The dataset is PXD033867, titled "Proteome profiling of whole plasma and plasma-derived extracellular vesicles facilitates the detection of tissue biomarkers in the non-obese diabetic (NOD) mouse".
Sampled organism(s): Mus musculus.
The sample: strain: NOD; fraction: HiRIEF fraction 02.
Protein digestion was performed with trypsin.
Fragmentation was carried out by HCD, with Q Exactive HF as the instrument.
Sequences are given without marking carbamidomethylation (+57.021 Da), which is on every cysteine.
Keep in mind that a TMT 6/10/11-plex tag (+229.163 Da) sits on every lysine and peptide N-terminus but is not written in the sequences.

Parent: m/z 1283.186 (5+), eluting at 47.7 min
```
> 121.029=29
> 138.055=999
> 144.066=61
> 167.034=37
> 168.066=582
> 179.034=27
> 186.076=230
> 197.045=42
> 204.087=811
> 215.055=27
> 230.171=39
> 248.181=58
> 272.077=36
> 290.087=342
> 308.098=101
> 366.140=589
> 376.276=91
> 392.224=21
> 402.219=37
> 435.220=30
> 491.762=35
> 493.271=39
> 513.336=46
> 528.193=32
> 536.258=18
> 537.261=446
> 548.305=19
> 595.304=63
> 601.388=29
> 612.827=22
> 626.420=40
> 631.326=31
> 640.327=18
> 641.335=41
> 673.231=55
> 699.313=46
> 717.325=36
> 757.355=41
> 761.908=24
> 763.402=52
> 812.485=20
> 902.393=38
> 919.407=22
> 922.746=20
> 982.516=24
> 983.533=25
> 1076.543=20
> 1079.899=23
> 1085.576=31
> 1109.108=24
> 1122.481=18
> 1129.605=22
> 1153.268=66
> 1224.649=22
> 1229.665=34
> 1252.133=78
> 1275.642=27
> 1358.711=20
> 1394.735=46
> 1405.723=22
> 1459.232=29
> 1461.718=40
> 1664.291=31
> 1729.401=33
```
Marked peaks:
- y1, 376.276
- y2, 513.336
- y3, 626.420
- y5, 812.485
- y8, 1129.605
- y10, 1358.711
- b2, 402.219
- b4, 640.327
- b6^2, 435.220
- b7, 982.516
- b7^2, 491.762
- b8^2, 548.305
- b9, 1224.649
- b9^2, 612.827
- b10^2, 641.335
- b12^2, 761.908
- HexNAc fragment, 138.055
- HexNAc fragment, 144.066
- HexNAc-2H2O, 168.066
- HexNAc-H2O, 186.076
- HexNAc, 204.087
- HexHexNAc, 366.140
- Hex2HexNAc, 528.193
- Y0^3, 1085.576
- Y1^3, 1153.268
- Y1^2, 1729.401
- tag ion, 230.171
Match: GDTHTQILEGLQFNLTQTSEADIHK, glycosylated (about 3156 Da of glycan, composition uncertain), taking the precursor as the M+1 isotope peak [fairly high, 90%]